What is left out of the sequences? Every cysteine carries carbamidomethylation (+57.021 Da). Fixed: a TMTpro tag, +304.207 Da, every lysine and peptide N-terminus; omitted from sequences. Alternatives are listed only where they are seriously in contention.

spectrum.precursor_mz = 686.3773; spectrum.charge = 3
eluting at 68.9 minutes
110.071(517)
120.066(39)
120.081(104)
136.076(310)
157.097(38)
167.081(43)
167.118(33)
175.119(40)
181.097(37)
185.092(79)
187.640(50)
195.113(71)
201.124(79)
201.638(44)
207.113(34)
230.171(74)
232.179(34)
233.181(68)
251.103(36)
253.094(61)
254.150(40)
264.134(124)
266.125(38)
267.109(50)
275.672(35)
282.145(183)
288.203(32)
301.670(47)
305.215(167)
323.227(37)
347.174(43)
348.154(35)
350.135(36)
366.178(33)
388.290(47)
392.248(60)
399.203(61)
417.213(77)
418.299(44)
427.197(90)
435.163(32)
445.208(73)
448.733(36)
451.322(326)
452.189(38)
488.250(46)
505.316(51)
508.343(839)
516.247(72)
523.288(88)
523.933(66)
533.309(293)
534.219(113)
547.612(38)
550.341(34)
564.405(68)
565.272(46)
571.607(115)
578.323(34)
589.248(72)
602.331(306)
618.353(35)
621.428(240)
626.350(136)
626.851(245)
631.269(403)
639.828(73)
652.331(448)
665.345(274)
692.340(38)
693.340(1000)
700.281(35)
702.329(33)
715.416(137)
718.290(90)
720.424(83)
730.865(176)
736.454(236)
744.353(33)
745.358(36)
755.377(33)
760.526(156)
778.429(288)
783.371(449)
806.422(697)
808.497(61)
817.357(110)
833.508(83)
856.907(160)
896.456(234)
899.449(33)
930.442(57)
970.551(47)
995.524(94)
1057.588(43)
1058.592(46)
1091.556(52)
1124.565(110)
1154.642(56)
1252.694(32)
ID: PMCIPPSYADLGK (confidence 99%)
Molecular formula: C80[13C]14H151N17[15N]4O25S2
Precursor error: +5.7 ppm
Matched intensity: 49%
Bonds covered: 10 of 12
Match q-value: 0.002
Neutral mass: 2056.110 Da
Stretches of unproven order: P1-M2, Y8-A9
Peak assignments:
y1 +K	451.322
y2 +G	508.343
y3 +L	621.428
y4 +D	736.454
y6 +YA	970.551
y7 +S	1057.588
y8 +P	1154.642
y9 2+ +P	626.350
b2 +PM	533.309
b3 +C	693.340
b4 +I	806.422
a2	505.316
a3	665.345
a4	778.429
internal PPS-H2O	264.134
internal PPS	282.145
internal PSY	348.154
internal YAD	350.135
internal PPSY	445.208
internal PPSYA	516.247
internal PSYAD	534.219
internal PPSYAD	631.269
imm(Y)	136.076
intact tag	305.215
y7 M+1	1058.592

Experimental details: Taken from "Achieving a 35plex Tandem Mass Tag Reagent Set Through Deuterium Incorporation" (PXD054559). The sample comes from Homo sapiens. The study extends TMTpro isobaric tagging to a 35-plex set by adding deuterium-containing reporter variants, normalising non-deuterated and deuterated channels as separate sub-plexes joined by a bridge channel. The approach was applied to compare protein expression between human cell lines and to a cysteine chemoproteomics experiment for compounds binding Pin1 cysteine-113. Recorded for this sample: material: cells. Enzymatic digestion was performed using trypsin. Fragmentation type: HCD.